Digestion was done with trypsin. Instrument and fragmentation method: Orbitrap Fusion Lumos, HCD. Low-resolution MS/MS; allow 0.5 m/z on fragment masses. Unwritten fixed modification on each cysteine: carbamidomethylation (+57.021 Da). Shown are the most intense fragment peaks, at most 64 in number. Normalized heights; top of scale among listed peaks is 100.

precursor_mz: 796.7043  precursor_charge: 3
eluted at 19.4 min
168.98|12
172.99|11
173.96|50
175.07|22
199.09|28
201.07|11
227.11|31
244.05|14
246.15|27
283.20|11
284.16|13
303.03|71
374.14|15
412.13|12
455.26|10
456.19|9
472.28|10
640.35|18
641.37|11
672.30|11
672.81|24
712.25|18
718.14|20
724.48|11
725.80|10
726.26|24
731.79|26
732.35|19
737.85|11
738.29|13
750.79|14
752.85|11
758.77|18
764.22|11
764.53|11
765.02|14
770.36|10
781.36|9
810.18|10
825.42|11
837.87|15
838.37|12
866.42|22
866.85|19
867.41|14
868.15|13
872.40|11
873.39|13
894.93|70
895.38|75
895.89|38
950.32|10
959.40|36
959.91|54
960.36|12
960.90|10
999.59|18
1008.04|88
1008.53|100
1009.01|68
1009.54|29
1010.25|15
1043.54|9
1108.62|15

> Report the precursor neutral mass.
From (m/z − 1.00728) × 3 we get 2387.091 Da.

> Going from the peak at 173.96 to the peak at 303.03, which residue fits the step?
It works out to 129.07, which fits glutamate (E) (residue mass 129.04).

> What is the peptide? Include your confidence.
1. (ac)-MEAPEGGGGGPAARGPEGQPAPEAR: near certain, 99%

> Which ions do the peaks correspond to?
  1008.04 y22^2
  895.38 y20^2
  303.03 b2
  959.91 y21^2
  173.96 b1
  246.15 y2
  175.07 y1
  640.35 y6
  374.14 b3
  837.87 y18^2
  752.85 y15^2
  825.42 y8
  472.28 y4
  1043.54 y23^2
  781.36 y16^2

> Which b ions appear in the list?
b1, b2 and b3.